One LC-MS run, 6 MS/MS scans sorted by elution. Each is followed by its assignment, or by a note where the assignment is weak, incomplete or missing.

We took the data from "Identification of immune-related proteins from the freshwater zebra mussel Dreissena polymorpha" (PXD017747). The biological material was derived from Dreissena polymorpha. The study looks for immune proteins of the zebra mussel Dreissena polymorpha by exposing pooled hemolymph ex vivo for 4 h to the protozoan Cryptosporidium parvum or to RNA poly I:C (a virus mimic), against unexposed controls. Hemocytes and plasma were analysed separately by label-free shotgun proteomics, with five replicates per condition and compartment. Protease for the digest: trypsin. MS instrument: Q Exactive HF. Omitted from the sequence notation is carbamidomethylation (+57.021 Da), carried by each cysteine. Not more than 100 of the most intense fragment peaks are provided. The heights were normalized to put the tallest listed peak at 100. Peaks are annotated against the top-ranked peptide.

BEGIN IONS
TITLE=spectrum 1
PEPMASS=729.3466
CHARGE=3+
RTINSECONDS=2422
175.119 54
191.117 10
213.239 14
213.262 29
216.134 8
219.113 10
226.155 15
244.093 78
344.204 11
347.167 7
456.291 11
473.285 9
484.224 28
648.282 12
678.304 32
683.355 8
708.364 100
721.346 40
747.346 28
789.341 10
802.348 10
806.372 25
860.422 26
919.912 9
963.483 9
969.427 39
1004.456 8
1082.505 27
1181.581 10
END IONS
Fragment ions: 175.119 -> y1+ +R; 347.167 -> y3+ +GD; 484.224 -> y4+ +H; 678.304 -> y6+ +GH; 806.372 -> y7+ +Q; 969.427 -> y8+ +Y; 1082.505 -> y9+ +I; 1181.581 -> y10+ +V; 802.348 -> y13++ +DCF; 244.093 -> b2+ +DQ; 1004.456 -> b8+; 789.341 -> y7-NH3+; 226.155 -> int PK; 648.282 -> int PKDCF; 747.346 -> int PKDCFV
Candidates, best first:
  DQLPKDCFVIYQGHHGDR selected as M+1 (99%)
Mods: only the fixed ones | Monoisotopic mass: 2184.0171 Da | Observed mass: 2185.018 Da (M+1 peak) | Residues whose order the peaks leave open: D1-Q2, L3-K5, D6-F8, G13-H14, G16-D17

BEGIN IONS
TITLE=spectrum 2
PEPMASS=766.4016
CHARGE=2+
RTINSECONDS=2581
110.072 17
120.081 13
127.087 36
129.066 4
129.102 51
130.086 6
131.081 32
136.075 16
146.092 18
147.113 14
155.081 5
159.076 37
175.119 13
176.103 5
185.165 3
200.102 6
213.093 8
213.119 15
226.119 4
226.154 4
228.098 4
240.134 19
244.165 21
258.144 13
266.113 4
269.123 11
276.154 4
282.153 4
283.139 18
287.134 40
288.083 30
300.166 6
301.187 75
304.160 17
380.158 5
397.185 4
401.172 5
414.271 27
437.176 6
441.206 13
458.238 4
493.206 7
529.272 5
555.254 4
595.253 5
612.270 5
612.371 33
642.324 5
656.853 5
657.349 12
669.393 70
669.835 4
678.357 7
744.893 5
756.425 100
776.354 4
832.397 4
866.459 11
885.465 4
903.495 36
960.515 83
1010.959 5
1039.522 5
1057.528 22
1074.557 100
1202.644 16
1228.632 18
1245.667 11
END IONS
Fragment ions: 147.113 -> y1+ +K; 244.165 -> y2+ +P; 301.187 -> y3+ +G; 414.271 -> y4+ +L; 612.371 -> y6+ +PT; 669.393 -> y7+ +G; 756.425 -> y8+ +S; 903.495 -> y9+ +F; 960.515 -> y10+ +G; 1074.557 -> y11+ +N; 1245.667 -> y12+ +K(+43.01); 159.076 -> b2+ +SA; 287.134 -> b3+ +Q; 458.238 -> b4+ +K(+43.01); 129.102 -> y1-H2O+; 130.086 -> y1-NH3+; 226.154 -> y2-H2O+; 1057.528 -> y11-NH3+; 529.272 -> y11-NH3++; 1228.632 -> y12-NH3+; 678.357 -> y13-H2O++; 269.123 -> b3-H2O+; 441.206 -> b4-NH3+; 555.254 -> b5-NH3+; 612.270 -> b6-NH3+; 131.081 -> a2+; 127.087 -> int GP-CO; 155.081 -> int GP; 200.102 -> int AQ; 300.166 -> int QK(+43.01); 120.081 -> imm(F)
Candidates, best first:
  SAQK(+43.01)NGFSGPTLGPK (90%)
Mods: carbamylation on K4 | Monoisotopic mass: 1530.7791 Da | Observed mass: 1530.789 Da | Residues whose order the peaks leave open: S1-A2, P10-T11

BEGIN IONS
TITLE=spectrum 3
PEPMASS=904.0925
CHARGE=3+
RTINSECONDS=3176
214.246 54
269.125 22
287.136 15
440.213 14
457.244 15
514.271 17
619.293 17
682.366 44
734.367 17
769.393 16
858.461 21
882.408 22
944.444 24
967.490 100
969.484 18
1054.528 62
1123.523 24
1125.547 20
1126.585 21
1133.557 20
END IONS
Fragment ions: 514.271 -> y5+; 682.366 -> y7+ +PA; 769.393 -> y8+ +S; 967.490 -> y10+ +PT; 1054.528 -> y11+ +S; 1125.547 -> y12+ +A; 287.136 -> b3+ +NAT; 457.244 -> b5+ +LG; 269.125 -> b3-H2O+; 440.213 -> b5-NH3+
Candidates, best first:
  NATLGLNDPDADADQAASPTSPAGPNAR selected as M+3 (85%)
Mods: none | Monoisotopic mass: 2706.2481 Da | Observed mass: 2709.256 Da (M+3 peak) | Residues whose order the peaks leave open: N1-T3, L4-G5, L6-A16, P19-T20, P22-A23, G24-R28

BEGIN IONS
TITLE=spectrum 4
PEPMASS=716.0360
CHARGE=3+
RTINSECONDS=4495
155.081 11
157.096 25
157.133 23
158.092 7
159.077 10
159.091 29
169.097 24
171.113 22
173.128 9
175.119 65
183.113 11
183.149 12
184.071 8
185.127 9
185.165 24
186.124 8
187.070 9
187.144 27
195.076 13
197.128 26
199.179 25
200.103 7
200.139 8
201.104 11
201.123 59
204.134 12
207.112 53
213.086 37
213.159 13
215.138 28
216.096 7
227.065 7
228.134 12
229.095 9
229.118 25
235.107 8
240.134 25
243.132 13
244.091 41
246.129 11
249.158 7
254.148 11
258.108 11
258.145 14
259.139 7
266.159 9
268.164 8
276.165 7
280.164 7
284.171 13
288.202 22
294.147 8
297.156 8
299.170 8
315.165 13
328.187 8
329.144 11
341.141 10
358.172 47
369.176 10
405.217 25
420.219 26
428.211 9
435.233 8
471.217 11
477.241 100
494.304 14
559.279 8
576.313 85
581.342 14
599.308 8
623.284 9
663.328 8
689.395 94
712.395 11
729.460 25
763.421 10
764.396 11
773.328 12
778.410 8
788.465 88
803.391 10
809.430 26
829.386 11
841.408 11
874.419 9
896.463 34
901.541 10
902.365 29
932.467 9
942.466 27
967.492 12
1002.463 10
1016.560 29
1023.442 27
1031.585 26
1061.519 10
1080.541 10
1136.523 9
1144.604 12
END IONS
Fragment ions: 284.171 -> y2+ +HK; 494.304 -> y4+ +PL; 581.342 -> y5+ +S; 809.430 -> y7+ +PM; 405.217 -> y7++; 896.463 -> y8+ +S; 235.107 -> b2+ +SF; 1023.442 -> b8+; 1136.523 -> b9+ +L; 266.159 -> y2-H2O+; 207.112 -> a2+
Candidates, best first:
  SFEEKLCELISPMSPLHK selected as M+1 (80%)
Observed mass: 2145.086 Da (M+1 peak)

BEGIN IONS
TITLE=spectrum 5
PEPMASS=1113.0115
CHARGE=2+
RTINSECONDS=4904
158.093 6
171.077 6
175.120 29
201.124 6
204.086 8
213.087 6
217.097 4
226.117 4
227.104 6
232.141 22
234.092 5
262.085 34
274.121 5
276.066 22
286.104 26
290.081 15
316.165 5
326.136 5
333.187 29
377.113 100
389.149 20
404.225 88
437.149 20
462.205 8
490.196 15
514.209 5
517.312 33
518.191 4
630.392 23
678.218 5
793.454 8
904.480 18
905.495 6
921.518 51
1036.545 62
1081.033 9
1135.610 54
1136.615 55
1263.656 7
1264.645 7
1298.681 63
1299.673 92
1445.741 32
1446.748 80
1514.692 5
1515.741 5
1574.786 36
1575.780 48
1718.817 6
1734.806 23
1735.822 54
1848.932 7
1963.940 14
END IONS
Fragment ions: 175.120 -> y1+ +R; 232.141 -> y2+ +G; 333.187 -> y3+ +T; 404.225 -> y4+ +A; 517.312 -> y5+ +I; 630.392 -> y6+ +L; 793.454 -> y7+ +Y; 921.518 -> y8+ +Q; 1036.545 -> y9+ +D; 1135.610 -> y10+ +V; 1298.681 -> y11+ +Y; 1445.741 -> y12+ +F; 1574.786 -> y13+ +E; 1734.806 -> y14+ +C; 262.085 -> b2+ +TC; 377.113 -> b3+ +D; 490.196 -> b4+ +L; 158.093 -> y1-NH3+; 316.165 -> y3-NH3+; 904.480 -> y8-NH3+; 234.092 -> a2+; 462.205 -> a4+; 274.121 -> int LC; 276.066 -> int CD; 290.081 -> int CE; 389.149 -> int CDL; 437.149 -> int CEF; 518.191 -> int DLCE; 1136.615 -> y10+ 13C; 1446.748 -> y12+ 13C; 1575.780 -> y13+ 13C; 1735.822 -> y14+ 13C
Candidates, best first:
  TCDLCEFYVDQYLIATGR selected as M+1 (99%)
Mods: only the fixed ones | Monoisotopic mass: 2222.9976 Da | Observed mass: 2224.008 Da (M+1 peak) | Residues whose order the peaks leave open: T1-C2

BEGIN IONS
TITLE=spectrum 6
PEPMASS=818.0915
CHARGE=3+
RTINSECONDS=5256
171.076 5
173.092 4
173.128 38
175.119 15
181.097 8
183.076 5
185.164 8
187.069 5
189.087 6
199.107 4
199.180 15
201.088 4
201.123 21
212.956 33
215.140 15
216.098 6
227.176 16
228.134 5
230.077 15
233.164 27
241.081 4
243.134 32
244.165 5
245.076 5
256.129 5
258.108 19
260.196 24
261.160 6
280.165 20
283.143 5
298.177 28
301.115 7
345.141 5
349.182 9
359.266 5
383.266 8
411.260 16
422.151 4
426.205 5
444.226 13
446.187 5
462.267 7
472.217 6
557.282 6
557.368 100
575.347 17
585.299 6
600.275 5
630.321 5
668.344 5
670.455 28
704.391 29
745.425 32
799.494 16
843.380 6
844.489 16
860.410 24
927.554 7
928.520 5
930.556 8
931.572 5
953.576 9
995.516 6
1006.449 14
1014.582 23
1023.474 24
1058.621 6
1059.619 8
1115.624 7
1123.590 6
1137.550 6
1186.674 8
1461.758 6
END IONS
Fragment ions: 260.196 -> y2+ +IK; 359.266 -> y3+ +V; 557.368 -> y5+ +PT; 670.455 -> y6+ +I; 799.494 -> y7+ +E; 927.554 -> y8+ +Q; 1014.582 -> y9+ +S; 1115.624 -> y10+ +T; 1186.674 -> y11+ +A; 261.160 -> b2+ +LF; 860.410 -> b8+; 1023.474 -> b9+ +Y; 472.217 -> b5-NH3+; 585.299 -> b6-NH3+; 843.380 -> b8-NH3+; 1006.449 -> b9-NH3+; 233.164 -> a2+; 280.165 -> int PTV-H2O; 298.177 -> int PTV; 345.141 -> int SQE; 411.260 -> int IPTV; 446.187 -> int TSQE
Candidates, best first:
  LFGGNLEEYIEATSQEIPTVIK selected as M+1 (90%)
  LFGGN(+0.98)LEEYIEATSQEIPTVIK (10%)
The 1 Da shift has two readings: isotope or deamidation.
Mods: none | Monoisotopic mass: 2450.2581 Da | Observed mass: 2451.253 Da (M+1 peak) | Residues whose order the peaks leave open: L1-F2, G3-E8, I10-E11, P18-T19, I21-K22